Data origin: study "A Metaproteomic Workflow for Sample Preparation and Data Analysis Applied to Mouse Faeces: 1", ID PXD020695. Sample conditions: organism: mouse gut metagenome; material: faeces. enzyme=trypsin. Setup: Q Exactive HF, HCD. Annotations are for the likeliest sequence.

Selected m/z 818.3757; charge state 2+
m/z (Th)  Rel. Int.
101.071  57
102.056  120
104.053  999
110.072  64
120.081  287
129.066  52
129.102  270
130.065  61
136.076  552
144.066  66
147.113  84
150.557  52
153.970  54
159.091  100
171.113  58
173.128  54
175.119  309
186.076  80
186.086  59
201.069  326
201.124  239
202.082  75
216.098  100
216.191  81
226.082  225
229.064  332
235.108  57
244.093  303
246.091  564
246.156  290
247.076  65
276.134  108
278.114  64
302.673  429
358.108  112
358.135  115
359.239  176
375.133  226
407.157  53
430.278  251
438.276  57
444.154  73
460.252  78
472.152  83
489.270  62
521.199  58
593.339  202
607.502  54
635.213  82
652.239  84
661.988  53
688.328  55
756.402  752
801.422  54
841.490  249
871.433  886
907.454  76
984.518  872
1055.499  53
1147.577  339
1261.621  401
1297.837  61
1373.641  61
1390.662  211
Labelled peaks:
* 175.12 = y1 +R
* 246.16 = y2 +A
* 359.24 = y3 +I
* 430.28 = y4 +A
* 593.34 = y5 +Y
* 756.40 = y6 +Y
* 871.43 = y7 +D
* 984.52 = y8 +L
* 1147.58 = y9 +Y
* 1261.62 = y10 +N
* 1390.66 = y11 +E
* 246.09 = b2 +MN
* 375.13 = b3 +E
* 652.24 = b5 +NY
* 1373.64 = y11-NH3
* 229.06 = b2-NH3
* 358.11 = b3-NH3
* 472.15 = b4-NH3
* 635.21 = b5-NH3
* 216.10 = NE-CO internal
* 226.08 = NE-H2O internal
* 235.11 = YA internal
* 244.09 = NE internal
* 278.11 = NY internal
* 358.14 = NEN internal
* 407.16 = ENY internal
* 521.20 = NENY internal
* 102.06 = immonium E
* 104.05 = immonium M
* 136.08 = immonium Y
Top candidate: MNENYLDYYAIAR
Conf.: very strong
PTMs: none; Chemical formula: C73H106N18O23S; Calculated mass: 1634.7399 Da; Mass error: -1.9 ppm; Bonds covered: 11 of 12